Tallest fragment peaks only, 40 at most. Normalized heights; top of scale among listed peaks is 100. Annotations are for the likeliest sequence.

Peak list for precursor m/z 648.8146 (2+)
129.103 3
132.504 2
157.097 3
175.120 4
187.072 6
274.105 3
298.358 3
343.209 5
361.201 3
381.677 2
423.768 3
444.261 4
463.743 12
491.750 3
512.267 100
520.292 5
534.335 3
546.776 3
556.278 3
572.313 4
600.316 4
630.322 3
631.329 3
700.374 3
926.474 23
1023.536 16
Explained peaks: y1 175.120, b2 187.072, b3 274.105, y3 343.209, y4 444.261, y8++ 463.743, y9++ 512.267, y10-H2O++ 546.776, y5 572.313, y6 700.374, y8 926.474, y9 1023.536
Candidate sequences:
1) DASPPEQQTPAR 99%
Elemental formula: C53H85N17O21 | Theoretical neutral mass: 1295.6106 Da | Error: +3.1 ppm | Share of listed intensity explained: 81% | Cleavages seen: 8 of 11 | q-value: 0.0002

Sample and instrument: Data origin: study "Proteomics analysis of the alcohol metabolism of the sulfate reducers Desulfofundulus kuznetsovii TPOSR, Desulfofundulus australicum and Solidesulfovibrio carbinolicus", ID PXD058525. Conditions of this sample: material: cells; genotype: wild type; treatment: electron donor: ethanol; dose: 20 mM; medium: sulfate basal medium with cobalt and vitamin B12; time: mid-exponential phase. The protein sample was treated with trypsin for digestion. Tandem mass spectra were obtained on Orbitrap Exploris 480 by means of HCD fragmentation.